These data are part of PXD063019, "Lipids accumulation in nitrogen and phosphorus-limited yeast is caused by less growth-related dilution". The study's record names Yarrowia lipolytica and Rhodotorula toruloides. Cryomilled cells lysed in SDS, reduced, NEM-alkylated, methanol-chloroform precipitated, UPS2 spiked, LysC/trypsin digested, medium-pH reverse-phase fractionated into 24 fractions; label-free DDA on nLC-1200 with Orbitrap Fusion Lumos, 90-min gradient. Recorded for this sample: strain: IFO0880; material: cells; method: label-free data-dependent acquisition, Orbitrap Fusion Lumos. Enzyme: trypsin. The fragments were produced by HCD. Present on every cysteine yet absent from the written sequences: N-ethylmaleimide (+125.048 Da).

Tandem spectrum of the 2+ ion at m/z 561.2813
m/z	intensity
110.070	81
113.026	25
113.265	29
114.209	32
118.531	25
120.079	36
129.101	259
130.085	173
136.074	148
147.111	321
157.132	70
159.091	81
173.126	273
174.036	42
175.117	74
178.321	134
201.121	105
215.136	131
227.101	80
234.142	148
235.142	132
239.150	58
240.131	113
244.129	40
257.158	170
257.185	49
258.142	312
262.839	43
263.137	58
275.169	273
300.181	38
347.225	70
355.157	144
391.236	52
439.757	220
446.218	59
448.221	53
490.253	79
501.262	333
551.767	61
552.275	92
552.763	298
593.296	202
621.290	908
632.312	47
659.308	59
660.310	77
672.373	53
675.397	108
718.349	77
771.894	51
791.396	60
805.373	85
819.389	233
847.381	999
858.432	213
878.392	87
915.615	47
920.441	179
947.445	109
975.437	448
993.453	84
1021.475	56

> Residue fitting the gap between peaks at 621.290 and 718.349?
Here the gap is 97.059, a match for proline (P) with its residue mass of 97.053.

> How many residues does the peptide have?
Residues: 8.

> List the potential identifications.
RFWMPEQK
Conf.: very strong, 98%
Lower-ranked matches: none in contention

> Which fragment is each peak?
847.381 b6+
621.290 b4+
975.437 b7+
501.262 y4+
147.111 y1+
258.142 y2-NH3+
552.763 parent-NH3++
275.169 y2+
129.101 y1-H2O+
819.389 a6+
593.296 a4+
130.085 y1-NH3+
257.158 y2-H2O+
355.157 int PEQ
947.445 y7-H2O+
552.275 parent-H2O++
159.091 imm W
227.101 int PE
490.253 b3+
718.349 b5+
632.312 y5+
120.079 imm F